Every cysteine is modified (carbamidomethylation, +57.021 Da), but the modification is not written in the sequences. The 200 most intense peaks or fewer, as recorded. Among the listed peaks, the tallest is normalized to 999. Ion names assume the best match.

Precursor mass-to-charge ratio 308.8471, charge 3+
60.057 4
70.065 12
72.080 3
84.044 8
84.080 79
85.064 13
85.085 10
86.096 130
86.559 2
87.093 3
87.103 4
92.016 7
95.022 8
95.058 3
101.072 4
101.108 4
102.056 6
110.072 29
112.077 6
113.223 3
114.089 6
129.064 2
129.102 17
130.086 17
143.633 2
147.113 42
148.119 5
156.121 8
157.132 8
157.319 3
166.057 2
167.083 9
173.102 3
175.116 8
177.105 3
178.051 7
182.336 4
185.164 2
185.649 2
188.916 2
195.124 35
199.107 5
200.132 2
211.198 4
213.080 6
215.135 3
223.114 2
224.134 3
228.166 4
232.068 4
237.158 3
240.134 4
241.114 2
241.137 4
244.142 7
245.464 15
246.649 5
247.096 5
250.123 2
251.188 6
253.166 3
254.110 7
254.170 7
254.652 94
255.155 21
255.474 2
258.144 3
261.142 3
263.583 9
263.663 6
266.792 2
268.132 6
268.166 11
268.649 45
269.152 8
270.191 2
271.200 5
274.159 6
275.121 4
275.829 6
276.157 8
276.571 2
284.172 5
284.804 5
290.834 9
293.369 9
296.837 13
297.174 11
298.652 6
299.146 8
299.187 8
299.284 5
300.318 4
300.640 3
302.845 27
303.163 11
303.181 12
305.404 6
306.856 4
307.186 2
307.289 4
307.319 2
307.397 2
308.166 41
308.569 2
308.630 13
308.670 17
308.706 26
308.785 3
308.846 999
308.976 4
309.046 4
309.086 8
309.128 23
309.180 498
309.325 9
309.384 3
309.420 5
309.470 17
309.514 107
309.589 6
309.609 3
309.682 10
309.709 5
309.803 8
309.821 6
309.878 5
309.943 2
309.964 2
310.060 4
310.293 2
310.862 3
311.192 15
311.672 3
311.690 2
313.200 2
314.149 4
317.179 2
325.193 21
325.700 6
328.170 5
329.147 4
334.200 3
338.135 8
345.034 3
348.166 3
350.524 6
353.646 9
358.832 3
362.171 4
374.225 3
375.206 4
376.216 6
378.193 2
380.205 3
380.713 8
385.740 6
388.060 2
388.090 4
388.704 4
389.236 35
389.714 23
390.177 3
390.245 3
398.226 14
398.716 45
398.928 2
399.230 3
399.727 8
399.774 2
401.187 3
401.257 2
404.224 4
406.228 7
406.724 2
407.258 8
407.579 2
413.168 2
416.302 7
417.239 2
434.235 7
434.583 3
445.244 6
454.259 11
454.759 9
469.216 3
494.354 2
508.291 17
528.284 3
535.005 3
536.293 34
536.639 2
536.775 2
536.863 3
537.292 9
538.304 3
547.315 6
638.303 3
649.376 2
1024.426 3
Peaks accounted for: {"147.113": "y1", "276.157": "y2", "389.236": "y3", "195.124": "y3^2", "328.170": "y5^2", "406.228": "y6^2", "270.191": "b2", "536.293": "b4", "268.649": "b4^2", "649.376": "b5", "325.193": "b5^2", "389.714": "b6^2", "129.102": "y1-H2O", "130.086": "y1-NH3", "258.144": "y2-H2O", "508.291": "y4-H2O", "254.652": "y4-H2O^2", "638.303": "y5-NH3", "253.166": "b2-NH3", "380.713": "b6-H2O^2", "302.845": "precursor-H2O^3", "308.846": "precursor^3", "84.044": "immonium E-H2O", "84.080": "immonium K-NH3", "86.096": "immonium L/I", "101.108": "immonium K", "102.056": "immonium E", "110.072": "immonium H", "85.085": "immonium K-NH3 13C", "255.155": "y4-H2O^2 13C", "269.152": "b4^2 13C", "303.181": "precursor-H2O^3 13C"}
Top candidate: IREHLEK
Estimated confidence: low, 60%
Other possibilities: anything else (low, 40%)
Measured neutral mass: 923.519 Da

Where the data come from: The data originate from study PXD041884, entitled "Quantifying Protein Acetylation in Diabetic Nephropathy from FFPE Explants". Origin (species): Homo sapiens. Sample conditions: material: kidney explant tissue (formalin-fixed paraffin-embedded); clinical group: non-diabetic control. Digest: trypsin. Spectra were acquired by CID fragmentation; the instrument was 6550 iFunnel Q-TOF LC/MS.